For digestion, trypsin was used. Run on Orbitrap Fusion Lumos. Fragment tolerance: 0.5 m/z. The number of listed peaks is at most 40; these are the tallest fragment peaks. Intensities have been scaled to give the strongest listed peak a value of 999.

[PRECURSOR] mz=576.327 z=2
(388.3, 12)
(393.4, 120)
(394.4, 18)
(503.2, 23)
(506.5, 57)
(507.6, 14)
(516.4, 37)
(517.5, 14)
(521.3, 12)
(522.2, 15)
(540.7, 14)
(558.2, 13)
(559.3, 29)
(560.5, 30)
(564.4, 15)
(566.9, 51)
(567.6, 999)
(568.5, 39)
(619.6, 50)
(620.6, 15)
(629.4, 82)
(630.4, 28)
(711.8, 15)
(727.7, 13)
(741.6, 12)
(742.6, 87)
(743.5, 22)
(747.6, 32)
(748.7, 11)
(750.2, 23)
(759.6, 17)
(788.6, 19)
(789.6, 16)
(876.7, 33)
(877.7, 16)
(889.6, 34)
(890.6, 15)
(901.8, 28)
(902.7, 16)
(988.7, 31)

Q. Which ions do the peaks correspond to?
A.
- 393.4: y3+
- 394.4: y3+ isotope
- 506.5: y4+
- 507.6: y4+ isotope
- 516.4: b4-NH3+
- 517.5: b4-NH3+ isotope
- 567.6: p-H2O++
- 619.6: y5+
- 620.6: y5+ isotope
- 629.4: b5-NH3+
- 630.4: b5-NH3+ isotope
- 742.6: b6-NH3+
- 743.5: b6-NH3+ isotope
- 747.6: y6+
- 748.7: y6+ isotope
- 876.7: y7+
- 877.7: y7+ isotope
- 889.6: b7-NH3+
- 890.6: b7-NH3+ isotope
- 988.7: b8-NH3+

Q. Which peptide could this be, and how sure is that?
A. QFEQLIFVK (very strong, 99%)

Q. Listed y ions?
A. y3, y4, y5, y6 and y7.

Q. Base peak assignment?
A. The peak at m/z 567.6 comes from p-H2O++, that is, the whole peptide after loss of water.